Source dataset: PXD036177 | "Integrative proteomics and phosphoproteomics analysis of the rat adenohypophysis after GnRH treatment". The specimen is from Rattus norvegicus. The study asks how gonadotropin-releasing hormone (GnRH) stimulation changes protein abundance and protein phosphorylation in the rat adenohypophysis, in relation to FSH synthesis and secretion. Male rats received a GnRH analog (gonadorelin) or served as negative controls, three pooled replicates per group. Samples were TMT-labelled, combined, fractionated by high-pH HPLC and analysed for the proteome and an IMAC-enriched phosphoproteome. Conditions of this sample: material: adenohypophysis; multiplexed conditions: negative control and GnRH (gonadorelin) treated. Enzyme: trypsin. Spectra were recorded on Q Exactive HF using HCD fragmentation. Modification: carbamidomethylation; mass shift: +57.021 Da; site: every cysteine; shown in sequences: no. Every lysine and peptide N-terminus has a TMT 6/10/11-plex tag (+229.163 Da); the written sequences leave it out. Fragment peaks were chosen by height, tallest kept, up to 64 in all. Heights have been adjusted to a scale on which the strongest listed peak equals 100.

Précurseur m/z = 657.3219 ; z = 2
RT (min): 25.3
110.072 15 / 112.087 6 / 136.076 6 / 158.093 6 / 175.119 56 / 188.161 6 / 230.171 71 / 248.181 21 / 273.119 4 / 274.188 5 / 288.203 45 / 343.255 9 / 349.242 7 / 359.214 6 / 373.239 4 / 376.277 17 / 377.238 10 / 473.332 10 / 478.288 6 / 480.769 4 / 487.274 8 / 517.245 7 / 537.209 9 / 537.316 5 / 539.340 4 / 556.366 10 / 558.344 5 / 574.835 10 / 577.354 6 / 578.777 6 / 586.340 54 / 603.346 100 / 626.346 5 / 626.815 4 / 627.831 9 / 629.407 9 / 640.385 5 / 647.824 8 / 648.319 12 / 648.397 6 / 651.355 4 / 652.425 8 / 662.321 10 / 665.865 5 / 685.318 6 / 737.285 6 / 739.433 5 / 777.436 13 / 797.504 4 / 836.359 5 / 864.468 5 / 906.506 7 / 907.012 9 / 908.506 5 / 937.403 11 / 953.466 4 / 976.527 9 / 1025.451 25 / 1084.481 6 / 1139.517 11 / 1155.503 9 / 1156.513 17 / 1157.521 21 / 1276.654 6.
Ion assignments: {"y1": 175.119, "y4": 537.209, "y6": 737.285, "y7": 836.359, "y8": 937.403, "b1": 377.238, "b2": 478.288, "b3": 577.354, "b4": 648.397, "b5": 777.436, "b6": 864.468, "b8": 1139.517, "y1-17": 158.093, "y2-17": 273.119, "a1": 349.242, "prec-18^2": 648.319, "Imm-R-17": 112.087, "whole tag": 230.171}
Rank 1: FTVAESCDR
How sure: 0.99
Error: +0.6 ppm
Explained intensity: 31%
Backbone bonds with an ion: 7 of 8
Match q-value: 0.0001
Protein match: Transducin-like enhancer protein 3 (Tle3, Q9JIT3)
Protein's organism: Rattus norvegicus
Measured neutral mass: 1312.629 Da
Order not fixed by the main ion series: C7-D8